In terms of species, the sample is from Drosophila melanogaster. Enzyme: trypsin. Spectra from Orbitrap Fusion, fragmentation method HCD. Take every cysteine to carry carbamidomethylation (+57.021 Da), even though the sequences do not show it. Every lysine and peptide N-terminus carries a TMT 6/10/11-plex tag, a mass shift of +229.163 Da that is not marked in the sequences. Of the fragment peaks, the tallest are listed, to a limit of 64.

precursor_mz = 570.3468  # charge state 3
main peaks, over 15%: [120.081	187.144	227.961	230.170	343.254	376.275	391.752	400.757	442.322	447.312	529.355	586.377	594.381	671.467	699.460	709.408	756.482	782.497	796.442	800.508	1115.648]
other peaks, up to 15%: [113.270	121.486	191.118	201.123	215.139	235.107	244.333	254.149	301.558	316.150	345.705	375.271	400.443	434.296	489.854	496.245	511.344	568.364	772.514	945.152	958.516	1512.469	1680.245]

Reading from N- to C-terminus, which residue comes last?
Lysine (K).

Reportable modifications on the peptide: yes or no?
The answer is no.

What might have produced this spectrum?
IVSGLTLSDFAK (99%)

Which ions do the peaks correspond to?
376.275  y1
447.312  y2
594.381  y3
709.408  y4
796.442  y5
343.254  b1
442.322  b2
529.355  b3
586.377  b4
699.460  b5
800.508  b6
1115.648  b9
511.344  b3-H2O
568.364  b4-H2O
782.497  b6-H2O
671.467  a5
772.514  a6
187.144  int LT-CO
201.123  int LS
215.139  int LT
316.150  int LSD
120.081  imm F
230.170  tag ion

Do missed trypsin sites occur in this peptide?
None.

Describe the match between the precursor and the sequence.
Referenced to the computed m/z of 570.3465, the error is +0.5 ppm.

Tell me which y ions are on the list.
y1, y2, y3, y4 and y5.